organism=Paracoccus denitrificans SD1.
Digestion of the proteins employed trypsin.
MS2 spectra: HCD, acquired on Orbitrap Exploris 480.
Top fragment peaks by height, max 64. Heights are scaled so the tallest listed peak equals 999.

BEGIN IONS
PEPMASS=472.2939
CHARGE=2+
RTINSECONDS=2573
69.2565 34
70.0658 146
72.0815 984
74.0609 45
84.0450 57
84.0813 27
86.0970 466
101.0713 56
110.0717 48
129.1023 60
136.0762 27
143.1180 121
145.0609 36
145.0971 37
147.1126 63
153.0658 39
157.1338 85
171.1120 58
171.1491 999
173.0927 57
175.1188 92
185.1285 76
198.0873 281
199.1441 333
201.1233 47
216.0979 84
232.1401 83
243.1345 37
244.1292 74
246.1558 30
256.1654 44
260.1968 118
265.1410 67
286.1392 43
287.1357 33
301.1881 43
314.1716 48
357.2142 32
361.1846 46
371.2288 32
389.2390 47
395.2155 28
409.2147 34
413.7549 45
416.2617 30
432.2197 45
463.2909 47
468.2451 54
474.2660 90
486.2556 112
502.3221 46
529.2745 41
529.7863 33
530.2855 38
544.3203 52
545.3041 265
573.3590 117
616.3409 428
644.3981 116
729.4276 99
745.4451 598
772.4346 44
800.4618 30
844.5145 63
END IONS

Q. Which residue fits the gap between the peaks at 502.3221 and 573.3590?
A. For a gap of 71.0369, the match is alanine (A), with residue mass 71.0371.

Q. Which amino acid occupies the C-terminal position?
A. It is lysine (K).

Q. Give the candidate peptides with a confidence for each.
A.
1. VVTAALEIK, 99%

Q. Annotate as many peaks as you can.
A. 147.1126 y1; 260.1968 y2; 389.2390 y3; 502.3221 y4; 573.3590 y5; 644.3981 y6; 745.4451 y7; 844.5145 y8; 199.1441 b2; 371.2288 b4; 129.1023 y1-H2O; 413.7549 y8-H2O 2+; 171.1491 a2; 463.2909 prec-H2O 2+; 145.0971 internal-TA-CO; 157.1338 internal-AL-CO; 173.0927 internal-TA; 185.1285 internal-AL; 201.1233 internal-VT; 243.1345 internal-LE; 244.1292 internal-TAA; 256.1654 internal-AAL; 314.1716 internal-ALE; 357.2142 internal-TAAL; 72.0815 V immonium; 74.0609 T immonium; 84.0450 E-H2O immonium; 84.0813 K-NH3 immonium; 86.0970 L/I immonium